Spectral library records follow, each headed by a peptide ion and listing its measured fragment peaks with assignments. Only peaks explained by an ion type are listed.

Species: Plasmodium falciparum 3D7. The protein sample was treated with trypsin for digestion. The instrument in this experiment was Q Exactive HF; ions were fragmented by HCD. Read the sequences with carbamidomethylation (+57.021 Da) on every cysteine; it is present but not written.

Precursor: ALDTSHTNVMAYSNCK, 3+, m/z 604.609
- 129.103 : 17 y1-18
- 130.087 : 8 y1-17
- 133.043 : 7 immonium C(cam)
- 136.076 : 35 immonium Y
- 147.113 : 12 y1
- 157.134 : 100 a2
- 185.129 : 26 b2
- 225.098 : 8 internal SH
- 307.143 : 52 y2
- 404.159 : 11 y3-17
- 421.184 : 16 y3
- 441.170 : 9 internal DTSH
- 491.190 : 12 y4-17
- 508.219 : 46 y4
- 654.281 : 9 y11-17^2
- 671.283 : 33 y5
- 742.320 : 47 y6
- 822.375 : 13 b8-18
- 840.386 : 24 b8
- 873.362 : 22 y7
- 911.453 : 8 a9
- 939.454 : 28 b9
- 1187.528 : 8 y10
Probability: 0.99

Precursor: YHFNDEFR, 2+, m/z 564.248
- 84.045 : 10 immonium E-18
- 102.056 : 9 immonium E
- 110.072 : 100 immonium H
- 112.087 : 8 immonium R-17
- 120.081 : 35 immonium F
- 136.076 : 33 immonium Y
- 158.093 : 11 y1-17
- 175.119 : 32 y1
- 273.134 : 20 a2
- 301.129 : 50 b2
- 322.188 : 27 y2
- 448.198 : 7 b3
- 451.230 : 17 y3
- 482.719 : 13 y7^2
- 680.298 : 21 y5
- 827.367 : 58 y6
Probability: 0.99

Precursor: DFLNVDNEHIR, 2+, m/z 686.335
- 110.071 : 24 immonium H
- 120.081 : 39 immonium F
- 175.119 : 47 y1
- 228.134 : 20 internal LN
- 235.107 : 100 a2
- 263.102 : 59 b2
- 288.203 : 11 y2
- 376.183 : 8 b3
- 425.260 : 10 y3
- 554.299 : 8 y4
- 668.352 : 34 y5
- 783.374 : 43 y6
- 882.453 : 33 y7
- 979.462 : 13 y8-17
- 996.476 : 50 y8
- 1109.565 : 15 y9
Probability: 0.99

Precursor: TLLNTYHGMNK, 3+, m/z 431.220
- 110.072 : 25 immonium H
- 129.103 : 29 y1-18
- 130.087 : 12 y1-17
- 136.076 : 11 immonium Y
- 147.113 : 10 y1
- 187.144 : 100 a2
- 215.139 : 11 b2
- 228.134 : 11 internal LN
- 261.156 : 7 y2
- 449.219 : 15 y4
- 586.278 : 15 y5
- 749.339 : 7 y6
- 850.391 : 8 y7
- 964.431 : 5 y8
Probability: 0.99